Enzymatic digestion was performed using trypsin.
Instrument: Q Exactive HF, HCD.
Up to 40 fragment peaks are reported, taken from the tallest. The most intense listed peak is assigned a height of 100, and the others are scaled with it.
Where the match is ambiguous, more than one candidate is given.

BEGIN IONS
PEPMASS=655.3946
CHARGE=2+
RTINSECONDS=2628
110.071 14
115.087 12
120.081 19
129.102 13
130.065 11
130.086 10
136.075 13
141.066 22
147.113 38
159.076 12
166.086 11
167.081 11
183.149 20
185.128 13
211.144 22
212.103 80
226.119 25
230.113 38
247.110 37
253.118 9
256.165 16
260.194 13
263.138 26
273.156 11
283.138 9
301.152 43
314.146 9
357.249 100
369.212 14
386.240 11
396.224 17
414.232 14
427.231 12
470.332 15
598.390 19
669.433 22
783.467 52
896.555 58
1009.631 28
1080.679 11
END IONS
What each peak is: 147.113 y(1); 260.194 y(2); 357.249 y(3); 470.332 y(4); 598.390 y(6); 669.433 y(7); 783.467 y(8); 896.555 y(9); 1009.631 y(10); 1080.679 y(11); 159.076 b(2); 230.113 b(3); 301.152 b(4); 414.232 b(5); 129.102 y(1)-H2O; 130.086 y(1)-NH3; 141.066 b(2)-H2O; 212.103 b(3)-H2O; 283.138 b(4)-H2O; 396.224 b(5)-H2O; 273.156 a(4); 386.240 a(5); 183.149 internal-LP-CO; 185.128 internal-AL; 211.144 internal-LP; 256.165 internal-AAL; 314.146 internal-NAGA
Candidates, best first:
1. GTAALLNAGALPIK [99%]
Molecular formula: C59H104N16O17
Precursor mass error: -1.4 ppm
Explained intensity: 77%
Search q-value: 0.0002
Neutral mass: 1308.775 Da
Residues the ladder does not order: G1-T2, G9-A10